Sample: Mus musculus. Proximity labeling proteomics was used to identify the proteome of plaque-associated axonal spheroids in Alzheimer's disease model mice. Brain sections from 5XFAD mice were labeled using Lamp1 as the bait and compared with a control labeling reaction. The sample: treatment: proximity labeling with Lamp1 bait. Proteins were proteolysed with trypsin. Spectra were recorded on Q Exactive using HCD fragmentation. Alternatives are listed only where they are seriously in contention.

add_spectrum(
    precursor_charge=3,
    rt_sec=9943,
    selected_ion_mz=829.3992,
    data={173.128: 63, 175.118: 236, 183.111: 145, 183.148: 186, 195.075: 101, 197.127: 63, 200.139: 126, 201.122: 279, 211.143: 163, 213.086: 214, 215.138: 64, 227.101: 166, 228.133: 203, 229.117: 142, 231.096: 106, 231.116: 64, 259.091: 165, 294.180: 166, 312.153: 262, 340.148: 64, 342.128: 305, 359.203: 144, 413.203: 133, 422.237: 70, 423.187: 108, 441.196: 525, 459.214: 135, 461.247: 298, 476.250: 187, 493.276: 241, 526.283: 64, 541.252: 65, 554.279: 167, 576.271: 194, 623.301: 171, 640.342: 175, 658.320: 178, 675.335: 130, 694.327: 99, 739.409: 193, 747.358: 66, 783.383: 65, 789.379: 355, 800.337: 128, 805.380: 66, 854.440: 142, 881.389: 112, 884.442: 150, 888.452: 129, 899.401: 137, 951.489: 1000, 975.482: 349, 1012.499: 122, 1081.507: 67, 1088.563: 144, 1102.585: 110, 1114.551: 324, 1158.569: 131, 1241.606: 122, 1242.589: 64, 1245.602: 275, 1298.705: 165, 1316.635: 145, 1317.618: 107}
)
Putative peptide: EEVTPEDVLSAAMYPDVFAQFK
Estimated confidence: 99%
PTMs: none
Chemical formula: C113H168N24O37S
Theoretical neutral mass: 2485.1723 Da
Share of listed intensity explained: 62%
Precursor neutral mass: 2485.176 Da
Order not shown by the fragments: V3-T4, P5-D7, F21-K22
Peak assignments: 173.128 = internal-VT-CO, 183.111 = internal-VT-H2O, 201.122 = internal-VT, 213.086 = internal-PD, 227.101 = internal-PE, 229.117 = internal-EV, 231.096 = a2, 259.091 = b2, 294.180 = y2, 312.153 = internal-PDV, 340.148 = b3-H2O, 342.128 = internal-PED, 422.237 = y3, 441.196 = b4-H2O, 459.214 = b4, 476.250 = y8²⁺, 493.276 = y4, 554.279 = internal-PEDVL, 623.301 = y10²⁺, 640.342 = y5, 658.320 = internal-PDVFAQ, 694.327 = y12²⁺, 739.409 = y6, 800.337 = b7, 854.440 = y7, 881.389 = b8-H2O, 899.401 = b8, 951.489 = y8, 1012.499 = b9, 1081.507 = b10-H2O, 1114.551 = y9, 1241.606 = b12, 1245.602 = y10, 1316.635 = y11